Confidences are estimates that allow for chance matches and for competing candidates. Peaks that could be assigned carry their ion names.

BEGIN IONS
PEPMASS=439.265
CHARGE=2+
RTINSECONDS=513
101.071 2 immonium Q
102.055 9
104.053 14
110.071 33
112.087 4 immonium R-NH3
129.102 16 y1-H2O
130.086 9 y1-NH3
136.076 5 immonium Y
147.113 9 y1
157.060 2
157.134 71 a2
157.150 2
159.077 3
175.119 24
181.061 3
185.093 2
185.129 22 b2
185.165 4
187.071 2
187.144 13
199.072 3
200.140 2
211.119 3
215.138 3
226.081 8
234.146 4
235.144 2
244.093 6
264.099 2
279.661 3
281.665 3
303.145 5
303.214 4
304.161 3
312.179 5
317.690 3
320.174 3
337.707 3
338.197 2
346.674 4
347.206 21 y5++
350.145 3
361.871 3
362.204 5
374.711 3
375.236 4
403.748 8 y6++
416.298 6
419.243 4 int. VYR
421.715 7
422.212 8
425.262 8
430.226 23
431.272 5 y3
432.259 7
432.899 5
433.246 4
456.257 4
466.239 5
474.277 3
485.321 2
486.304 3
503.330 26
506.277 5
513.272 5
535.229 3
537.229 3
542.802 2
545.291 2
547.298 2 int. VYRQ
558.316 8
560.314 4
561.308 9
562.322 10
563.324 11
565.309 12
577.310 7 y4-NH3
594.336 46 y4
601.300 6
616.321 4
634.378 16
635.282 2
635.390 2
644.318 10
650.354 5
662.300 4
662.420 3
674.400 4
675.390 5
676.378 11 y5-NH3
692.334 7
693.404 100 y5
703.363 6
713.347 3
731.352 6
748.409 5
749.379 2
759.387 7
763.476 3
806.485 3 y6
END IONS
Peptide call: AIVYRQK
Match confidence: confident
Other contenders: none in contention
PTMs: none | Explained intensity: 42% | Backbone bonds with an ion: 5 of 6

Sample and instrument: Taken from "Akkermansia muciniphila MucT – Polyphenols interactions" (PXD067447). Biological source: Akkermansia muciniphila ATCC BAA-835. Sample details: strain: MucT (ATCC BAA-835); material: cells; medium: basal medium; treatment: vehicle control; time: 12 h. Digestion was done with trypsin. The measurements used Orbitrap Exploris 480 as the mass spectrometer and HCD for fragmentation.